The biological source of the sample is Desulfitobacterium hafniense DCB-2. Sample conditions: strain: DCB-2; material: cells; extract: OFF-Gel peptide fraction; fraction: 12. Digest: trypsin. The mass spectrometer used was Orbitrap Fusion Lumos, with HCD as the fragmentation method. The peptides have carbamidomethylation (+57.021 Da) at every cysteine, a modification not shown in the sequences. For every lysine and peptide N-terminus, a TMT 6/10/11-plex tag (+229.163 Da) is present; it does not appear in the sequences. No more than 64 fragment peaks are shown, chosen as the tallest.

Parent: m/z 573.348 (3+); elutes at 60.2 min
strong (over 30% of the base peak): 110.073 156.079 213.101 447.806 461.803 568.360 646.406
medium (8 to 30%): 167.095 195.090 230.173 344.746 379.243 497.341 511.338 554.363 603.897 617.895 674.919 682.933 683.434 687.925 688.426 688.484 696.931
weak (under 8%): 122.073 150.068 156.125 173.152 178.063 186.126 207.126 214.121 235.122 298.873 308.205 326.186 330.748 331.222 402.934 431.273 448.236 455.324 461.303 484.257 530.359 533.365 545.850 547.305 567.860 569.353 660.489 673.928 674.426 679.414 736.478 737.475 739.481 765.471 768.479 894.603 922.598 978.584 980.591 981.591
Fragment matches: 156.079 is y1 +H, 213.101 is y2 +G, 326.186 is y3 +I, 214.121 is y4 2+ +T, 484.257 is y5 +G, 331.222 is b1 +T, 688.484 is b2 +K, 344.746 is b2 2+, 922.598 is b4 +PH, 461.803 is b4 2+, 511.338 is b5 2+ +V, 568.360 is b6 2+ +N, 617.895 is b7 2+ +V, 646.406 is b8 2+ +G, 696.931 is b9 2+ +T, 195.090 is y2-H2O, 687.925 is b9-H2O 2+, 660.489 is a2, 894.603 is a4, 207.126 is internal PH-CO, 235.122 is internal PH, 448.236 is internal PHVN, 455.324 is internal KP, 547.305 is internal PHVNV, 110.073 is imm. H, 230.173 is intact tag, 688.426 is b9-H2O 2+ isotope
Best hit: TKPHVNVGTIGH, 99%
Intensity explained: 73%; Bonds covered: 10 of 11; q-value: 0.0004; Protein: Elongation factor Tu (tuf, B8G1W4); Protein positions: 9-20; Residues whose order the peaks leave open: P3-H4